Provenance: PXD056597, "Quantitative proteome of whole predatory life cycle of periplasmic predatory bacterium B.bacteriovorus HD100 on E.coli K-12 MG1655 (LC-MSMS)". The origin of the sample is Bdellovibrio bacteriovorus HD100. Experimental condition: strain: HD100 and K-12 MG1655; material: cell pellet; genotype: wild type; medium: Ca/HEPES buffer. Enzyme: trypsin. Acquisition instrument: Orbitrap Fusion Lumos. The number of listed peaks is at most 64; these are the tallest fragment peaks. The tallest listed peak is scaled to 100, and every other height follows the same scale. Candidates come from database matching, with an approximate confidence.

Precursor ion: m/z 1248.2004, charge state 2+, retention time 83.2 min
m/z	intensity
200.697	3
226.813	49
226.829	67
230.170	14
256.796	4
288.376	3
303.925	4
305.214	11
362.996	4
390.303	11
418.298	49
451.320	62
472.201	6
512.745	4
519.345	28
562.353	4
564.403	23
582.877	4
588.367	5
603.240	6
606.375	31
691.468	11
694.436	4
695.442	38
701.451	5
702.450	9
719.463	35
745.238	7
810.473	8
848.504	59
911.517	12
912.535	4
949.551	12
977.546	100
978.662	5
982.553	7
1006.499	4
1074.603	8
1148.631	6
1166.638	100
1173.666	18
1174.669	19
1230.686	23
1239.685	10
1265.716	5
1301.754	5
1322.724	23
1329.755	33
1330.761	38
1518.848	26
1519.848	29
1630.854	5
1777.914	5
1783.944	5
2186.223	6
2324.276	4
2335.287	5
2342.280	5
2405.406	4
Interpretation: [+304.2071]-LTSIEEPVGVPSATDMIK[+304.2071]
Probability correct: 99%
Other contenders: n/a
PTMs: a TMTpro tag on the N-terminus and a TMTpro tag on K18 | Chemical formula: C98[13C]14H189N21[15N]4O35S | Calculated monoisotopic mass: 2494.3850 Da | Intensity explained: 79% | Backbone bonds with an ion: 16 of 17 | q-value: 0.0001 | Measured neutral mass: 2494.386 Da
Fragment annotation:
200.697	3	n/a
226.813	49	n/a
226.829	67	n/a
230.170	14	n/a
256.796	4	n/a
288.376	3	n/a
303.925	4	n/a
305.214	11	tag ion
362.996	4	n/a
390.303	11	a1
418.298	49	b1
451.320	62	y1
472.201	6	internal PSATD
512.745	4	n/a
519.345	28	b2
562.353	4	n/a
564.403	23	y2
582.877	4	n/a
588.367	5	b3-H2O
603.240	6	internal PSATDM
606.375	31	b3
691.468	11	a4
694.436	4	n/a
695.442	38	y3
701.451	5	b4-H2O
702.450	9	n/a
719.463	35	b4
745.238	7	n/a
810.473	8	y4
848.504	59	b5
911.517	12	y5
912.535	4	n/a
949.551	12	a6
977.546	100	b6
978.662	5	n/a
982.553	7	y6
1006.499	4	n/a
1074.603	8	b7
1148.631	6	y8-H2O
1166.638	100	y8
1173.666	18	b8
1174.669	19	b8 isotope
1230.686	23	b9
1239.685	10	p-NH3(2+)
1265.716	5	y9
1301.754	5	a10
1322.724	23	y10
1329.755	33	b10
1330.761	38	b10 isotope
1518.848	26	y12
1519.848	29	y12 isotope
1630.854	5	y13-NH3
1777.914	5	n/a
1783.944	5	n/a
2186.223	6	n/a
2324.276	4	n/a
2335.287	5	n/a
2342.280	5	n/a
2405.406	4	n/a